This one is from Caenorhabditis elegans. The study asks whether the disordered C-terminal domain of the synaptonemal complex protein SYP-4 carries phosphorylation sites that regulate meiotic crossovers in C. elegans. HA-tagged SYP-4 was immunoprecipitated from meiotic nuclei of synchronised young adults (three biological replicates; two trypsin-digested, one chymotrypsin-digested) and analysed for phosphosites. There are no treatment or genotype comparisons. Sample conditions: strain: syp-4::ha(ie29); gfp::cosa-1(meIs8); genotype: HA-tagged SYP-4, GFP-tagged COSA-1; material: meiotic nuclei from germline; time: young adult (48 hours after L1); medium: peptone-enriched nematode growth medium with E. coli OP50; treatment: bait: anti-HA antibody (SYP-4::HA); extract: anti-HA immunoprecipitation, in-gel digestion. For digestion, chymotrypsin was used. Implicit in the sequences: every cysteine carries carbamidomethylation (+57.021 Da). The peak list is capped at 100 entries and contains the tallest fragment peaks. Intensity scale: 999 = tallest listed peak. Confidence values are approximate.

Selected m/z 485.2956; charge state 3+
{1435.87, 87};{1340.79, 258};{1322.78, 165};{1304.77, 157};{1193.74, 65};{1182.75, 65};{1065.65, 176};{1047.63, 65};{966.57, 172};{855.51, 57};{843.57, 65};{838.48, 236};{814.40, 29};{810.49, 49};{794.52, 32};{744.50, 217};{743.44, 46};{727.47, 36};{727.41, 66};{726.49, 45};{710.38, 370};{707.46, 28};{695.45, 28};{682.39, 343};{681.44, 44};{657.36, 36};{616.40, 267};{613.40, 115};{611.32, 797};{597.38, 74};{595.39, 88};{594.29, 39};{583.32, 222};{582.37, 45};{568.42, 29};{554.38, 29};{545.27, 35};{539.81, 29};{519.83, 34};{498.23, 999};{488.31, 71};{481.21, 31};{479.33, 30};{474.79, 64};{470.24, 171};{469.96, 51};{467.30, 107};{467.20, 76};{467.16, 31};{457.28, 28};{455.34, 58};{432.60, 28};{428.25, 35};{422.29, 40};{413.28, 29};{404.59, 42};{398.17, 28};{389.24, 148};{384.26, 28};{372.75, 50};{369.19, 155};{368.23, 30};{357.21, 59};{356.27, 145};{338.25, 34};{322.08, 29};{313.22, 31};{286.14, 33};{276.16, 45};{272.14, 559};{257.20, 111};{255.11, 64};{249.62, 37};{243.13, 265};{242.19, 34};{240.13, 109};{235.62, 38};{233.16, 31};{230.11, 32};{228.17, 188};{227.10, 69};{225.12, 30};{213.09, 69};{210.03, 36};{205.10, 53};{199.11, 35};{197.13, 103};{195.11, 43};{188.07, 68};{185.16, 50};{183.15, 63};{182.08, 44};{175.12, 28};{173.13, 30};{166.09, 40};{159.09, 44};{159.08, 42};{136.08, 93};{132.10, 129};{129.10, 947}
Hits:
1) RDPELVKKVKEL (very strong)
Modified residues: none; Matched intensity: 66%; Cleavages seen: 10 of 11; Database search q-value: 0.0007; From protein: Stress-induced-phosphoprotein 1 (sti-1, O16259); Residues: 111-122; Organism: Caenorhabditis elegans; Measured neutral mass: 1452.865 Da; Stretches of unproven order: R1-D2
Labelled peaks: y1 at 132.10, y3 at 389.24, y4 at 488.31, y5 at 616.40, y6 at 744.50, y6^2 at 372.75, y7 at 843.57, y7^2 at 422.29, y10 at 1182.75, b2 at 272.14, b3 at 369.19, b4 at 498.23, b4^2 at 249.62, b5 at 611.32, b6 at 710.38, b7 at 838.48, b8 at 966.57, b9 at 1065.65, b10 at 1193.74, b10^2 at 597.38, b11 at 1322.78, y2-18 at 243.13, y6-18 at 726.49, y6-17 at 727.47, y7-18^2 at 413.28, b2-17 at 255.11, b4-17 at 481.21, b5-17 at 594.29, b8-18^2 at 474.79, b9-18 at 1047.63, b11-18 at 1304.77, a4 at 470.24, a5 at 583.32, a6 at 682.39, a7 at 810.49, PE-28 internal at 199.11, DP internal at 213.09, PE internal at 227.10, VK internal at 228.17, KK internal at 257.20, VKK internal at 356.27, VKE internal at 357.21, VKKV internal at 455.34, PELVKK internal at 695.45